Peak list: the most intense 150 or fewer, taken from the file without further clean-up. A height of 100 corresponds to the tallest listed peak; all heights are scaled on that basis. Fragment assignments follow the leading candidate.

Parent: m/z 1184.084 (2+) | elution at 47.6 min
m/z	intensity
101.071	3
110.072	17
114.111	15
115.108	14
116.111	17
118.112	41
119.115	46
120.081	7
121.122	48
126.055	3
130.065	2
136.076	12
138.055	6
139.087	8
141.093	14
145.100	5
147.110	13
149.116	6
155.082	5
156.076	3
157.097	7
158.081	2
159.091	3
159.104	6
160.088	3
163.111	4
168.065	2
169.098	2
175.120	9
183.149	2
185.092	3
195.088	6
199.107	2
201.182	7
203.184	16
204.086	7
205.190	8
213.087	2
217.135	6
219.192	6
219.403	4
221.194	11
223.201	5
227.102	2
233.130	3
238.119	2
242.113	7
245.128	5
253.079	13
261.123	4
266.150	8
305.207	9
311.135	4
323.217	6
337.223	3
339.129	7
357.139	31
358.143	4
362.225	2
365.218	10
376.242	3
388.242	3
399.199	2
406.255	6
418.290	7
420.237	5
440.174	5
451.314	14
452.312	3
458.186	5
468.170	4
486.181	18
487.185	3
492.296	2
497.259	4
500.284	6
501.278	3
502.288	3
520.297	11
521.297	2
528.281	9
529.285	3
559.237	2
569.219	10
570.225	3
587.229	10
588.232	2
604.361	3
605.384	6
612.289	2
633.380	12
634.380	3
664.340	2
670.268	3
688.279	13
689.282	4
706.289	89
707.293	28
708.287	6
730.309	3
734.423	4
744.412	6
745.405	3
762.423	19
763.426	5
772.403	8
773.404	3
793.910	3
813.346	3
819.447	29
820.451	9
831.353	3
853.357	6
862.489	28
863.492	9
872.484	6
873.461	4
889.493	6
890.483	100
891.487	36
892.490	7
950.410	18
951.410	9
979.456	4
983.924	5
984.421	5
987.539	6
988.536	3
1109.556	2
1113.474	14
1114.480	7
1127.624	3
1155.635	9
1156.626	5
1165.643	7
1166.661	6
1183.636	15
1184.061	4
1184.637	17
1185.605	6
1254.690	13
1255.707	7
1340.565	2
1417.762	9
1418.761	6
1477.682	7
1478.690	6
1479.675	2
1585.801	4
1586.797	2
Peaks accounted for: 706.289 [y7], 853.357 [y8], 950.410 [y9], 1113.474 [y10], 1477.682 [y14], 406.255 [b1], 520.297 [b2], 633.380 [b3], 762.423 [b4], 819.447 [b5], 890.483 [b6], 987.539 [b7], 1155.635 [b9], 1254.690 [b10], 1417.762 [b11], 688.279 [y7-H2O], 502.288 [b2-H2O], 744.412 [b4-H2O], 745.405 [b4-NH3], 872.484 [b6-H2O], 873.461 [b6-NH3], 605.384 [a3], 862.489 [a6], 155.082 [internal PG], 169.098 [internal AP], 217.135 [internal PF-CO], 242.113 [internal PGS], 245.128 [internal PF], 261.123 [internal YP], 266.150 [internal APP], 357.139 [internal PGSD], 365.218 [internal PPAV], 399.199 [internal PFPG], 486.181 [internal PGSDE], 528.281 [internal PPAVY], 587.229 [internal PGSDET], 136.076 [imm. Y], 114.111 [tag reporter], 115.108 [tag reporter], 116.111 [tag reporter], 118.112 [tag reporter], 119.115 [tag reporter], 121.122 [tag reporter], 358.143 [internal PGSD+i], 487.185 [internal PGSDE+i], 521.297 [b2+i], 529.285 [internal PPAVY+i], 588.232 [internal PGSDET+i], 634.380 [b3+i], 689.282 [y7-H2O+i], 707.293 [y7+i], 763.426 [b4+i], 820.451 [b5+i], 863.492 [a6+i], 891.487 [b6+i], 892.490 [b6+2i], 951.410 [y9+i], 988.536 [b7+i], 1114.480 [y10+i], 1418.761 [b11+i], 1478.690 [y14+i]
Candidate sequences:
1. (+304.21)-TNLEGAPPAVYPFPGSDETT [confident]
Modified residues: an iTRAQ 8-plex tag on the N-terminus | Elemental formula: C99[13C]7H159N24[15N]O36 | Share of listed intensity explained: 65% | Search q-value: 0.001 | Measured neutral mass: 2366.153 Da | Peptide ends: one end was not made by the enzyme | Residues whose order the peaks leave open: P8-A9, P14-T20

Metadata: Species of origin: Penaeus vannamei. Recorded for this sample: material: hepatopancreas; treatment: white spot syndrome virus infection; time: 12 h post infection. Proteins were subjected to digestion with trypsin. Instrument: Q Exactive HF.